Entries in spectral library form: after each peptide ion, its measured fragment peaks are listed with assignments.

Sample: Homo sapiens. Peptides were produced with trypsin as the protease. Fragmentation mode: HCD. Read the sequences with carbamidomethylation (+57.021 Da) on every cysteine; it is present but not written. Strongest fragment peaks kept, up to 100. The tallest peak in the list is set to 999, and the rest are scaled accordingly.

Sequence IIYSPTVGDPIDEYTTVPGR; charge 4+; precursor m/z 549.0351
	101.07 = 82
	102.06 = 140 immonium E
	110.07 = 167
	113.07 = 236
	115.09 = 46
	116.98 = 56
	119.05 = 45
	120.08 = 658
	129.10 = 238
	130.09 = 92
	136.08 = 999 immonium Y
	137.12 = 144
	143.12 = 78
	147.11 = 143
	155.08 = 76
	155.13 = 52
	157.13 = 72
	158.09 = 44 y1-NH3
	159.08 = 46
	159.09 = 98
	159.11 = 53
	161.07 = 113
	165.10 = 70 y3++
	169.13 = 50
	171.11 = 69
	173.09 = 55
	173.13 = 154
	175.12 = 296 y1
	181.10 = 83
	183.11 = 82
	183.15 = 302
	185.09 = 102
	185.13 = 112
	185.16 = 94
	187.11 = 75
	197.13 = 61
	199.11 = 99
	199.18 = 448 a2
	201.09 = 50
	201.12 = 303
	204.13 = 60
	207.11 = 84
	211.14 = 98
	213.09 = 69
	213.16 = 51
	215.14 = 72
	217.08 = 51
	227.10 = 59
	227.18 = 265 b2
	228.13 = 47
	229.12 = 113
	232.14 = 57 y2
	235.11 = 76
	237.14 = 91
	239.09 = 43
	244.17 = 137
	245.08 = 115
	249.16 = 62
	251.10 = 81
	254.15 = 49 internal VPG
	265.12 = 49
	268.13 = 53 internal SPT-H2O
	270.11 = 68 internal GDP
	277.15 = 54
	280.16 = 60
	286.14 = 56 internal SPT
	312.17 = 185 y3-NH3
	326.17 = 215 internal DPI
	329.19 = 766 y3
	345.21 = 45
	390.24 = 73 b3
	396.22 = 104
	428.26 = 161 y4
	431.19 = 62
	455.21 = 103 internal PIDE
	465.24 = 72
	470.22 = 118 internal PTVGD
	471.23 = 48
	477.27 = 112 b4
	529.31 = 301 y5
	543.29 = 106
	547.31 = 79
	557.25 = 48
	590.38 = 48
	615.31 = 80 y11-H2O++
	630.36 = 291 y6
	646.93 = 69
	657.36 = 69 b6-H2O
	660.40 = 51
	665.32 = 44
	675.38 = 48 b6
	715.37 = 62
	775.41 = 77 y7-H2O
	793.43 = 119 y7
	904.45 = 65 y8-H2O
	922.47 = 111 y8
	941.47 = 99
	1019.47 = 56 y9-H2O
	1037.49 = 160 y9
	1084.54 = 47
Assignment confidence: 0.99